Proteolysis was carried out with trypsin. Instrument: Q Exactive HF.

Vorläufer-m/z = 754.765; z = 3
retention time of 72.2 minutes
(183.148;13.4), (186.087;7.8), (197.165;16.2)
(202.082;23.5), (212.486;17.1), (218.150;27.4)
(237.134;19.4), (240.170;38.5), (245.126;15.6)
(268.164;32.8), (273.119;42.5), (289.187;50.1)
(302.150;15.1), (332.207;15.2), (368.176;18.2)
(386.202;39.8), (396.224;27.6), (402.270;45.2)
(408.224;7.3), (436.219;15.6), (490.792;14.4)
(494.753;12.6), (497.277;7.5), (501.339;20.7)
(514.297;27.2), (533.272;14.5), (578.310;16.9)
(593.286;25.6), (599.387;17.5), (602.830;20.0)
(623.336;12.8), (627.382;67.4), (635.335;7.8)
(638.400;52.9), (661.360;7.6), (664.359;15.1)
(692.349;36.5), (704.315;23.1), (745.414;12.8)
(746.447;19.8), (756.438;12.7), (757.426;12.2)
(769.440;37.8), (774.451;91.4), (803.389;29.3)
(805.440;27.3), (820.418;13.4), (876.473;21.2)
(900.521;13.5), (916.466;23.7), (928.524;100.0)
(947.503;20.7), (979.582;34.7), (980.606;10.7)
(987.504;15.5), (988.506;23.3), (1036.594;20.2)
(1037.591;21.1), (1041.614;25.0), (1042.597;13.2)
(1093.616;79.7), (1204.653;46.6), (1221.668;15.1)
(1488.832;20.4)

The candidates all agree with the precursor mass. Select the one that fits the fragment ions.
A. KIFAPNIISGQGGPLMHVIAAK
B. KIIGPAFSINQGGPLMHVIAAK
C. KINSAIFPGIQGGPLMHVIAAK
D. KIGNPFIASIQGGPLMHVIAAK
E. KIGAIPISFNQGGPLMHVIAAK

C
For the b and y ions, the match counts are 11 for A, 11 for B, 16 for C, 12 for D and 11 for E.

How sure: 99%
Labelled peaks: 218.150 = y2; 289.187 = y3; 402.270 = y4; 501.339 = y5; 638.400 = y6; 769.440 = y7; 979.582 = y9; 1036.594 = y10; 1093.616 = y11; 1221.668 = y12; 1488.832 = y15; 514.297 = b5; 627.382 = b6; 774.451 = b7; 928.524 = b9; 1041.614 = b10; 1204.653 = y12-NH3; 602.830 = y12-NH3^2; 497.277 = b5-NH3; 756.438 = b7-H2O; 757.426 = b7-NH3; 599.387 = a6; 186.087 = QG internal; 202.082 = NS internal; 237.134 = HV internal; 268.164 = PGI internal; 273.119 = NSA internal; 302.150 = FPG internal; 368.176 = MHV internal; 386.202 = INSA internal; 396.224 = PGIQ internal; 578.310 = PLMHV internal; 1037.591 = y10 iso1